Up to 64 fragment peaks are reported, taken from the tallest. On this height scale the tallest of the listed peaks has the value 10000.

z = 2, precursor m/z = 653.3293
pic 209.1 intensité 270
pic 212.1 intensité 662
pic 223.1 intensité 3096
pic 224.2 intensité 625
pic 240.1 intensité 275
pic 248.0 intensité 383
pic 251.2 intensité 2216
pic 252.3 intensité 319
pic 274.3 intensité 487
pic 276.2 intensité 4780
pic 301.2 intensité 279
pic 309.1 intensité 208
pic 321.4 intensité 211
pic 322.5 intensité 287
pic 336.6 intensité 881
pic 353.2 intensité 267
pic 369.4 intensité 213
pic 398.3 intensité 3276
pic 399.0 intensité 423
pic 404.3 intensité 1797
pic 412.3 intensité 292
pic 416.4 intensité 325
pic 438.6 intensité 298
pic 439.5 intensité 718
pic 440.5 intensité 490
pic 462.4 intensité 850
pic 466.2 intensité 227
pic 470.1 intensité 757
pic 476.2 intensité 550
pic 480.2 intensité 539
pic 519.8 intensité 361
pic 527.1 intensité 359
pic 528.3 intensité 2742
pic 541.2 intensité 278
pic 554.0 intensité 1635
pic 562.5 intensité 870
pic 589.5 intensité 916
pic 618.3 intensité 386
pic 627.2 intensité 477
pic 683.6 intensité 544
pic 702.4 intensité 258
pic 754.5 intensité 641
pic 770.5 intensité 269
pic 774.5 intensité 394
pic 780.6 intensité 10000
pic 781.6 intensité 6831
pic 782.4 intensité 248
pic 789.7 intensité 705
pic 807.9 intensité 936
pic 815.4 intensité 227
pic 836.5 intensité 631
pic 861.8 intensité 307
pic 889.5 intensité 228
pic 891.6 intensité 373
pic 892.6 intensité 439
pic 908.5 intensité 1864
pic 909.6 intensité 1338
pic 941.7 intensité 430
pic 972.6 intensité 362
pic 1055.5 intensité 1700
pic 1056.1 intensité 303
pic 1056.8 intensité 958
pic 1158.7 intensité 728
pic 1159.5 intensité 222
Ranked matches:
1) SYFQPFFLEK | 99%
Modifications: none | Molecular formula: C66H88N12O16 | Monoisotopic mass: 1304.6441 Da | Backbone bonds with an ion: 5 of 9 | Measured neutral mass: 1304.644 Da | Residues the ladder does not order: S1-Y2, P5-F6, F7-L8, E9-K10
Fragment ions: 276.2 y_2; 780.6 y_6; 908.5 y_7; 1055.5 y_8; 528.3 y_8(2+); 251.2 b_2; 398.3 b_3; 770.5 b_6; 223.1 a_2; 889.5 a_7; 909.6 y_7 isotope

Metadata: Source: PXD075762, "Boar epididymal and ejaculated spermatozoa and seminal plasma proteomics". This sample is of Sus scrofa domesticus origin. The sample: strain: Pietrain; material: epididymal spermatozoa; health: mature fertile; fraction: gel band 15; extract: SDS extraction, SDS-PAGE in-gel tryptic digest. Proteins were cut into peptides with trypsin. Instrument: LTQ Orbitrap Velos, CID. Fragment masses are of low resolution, good to about 0.5 m/z.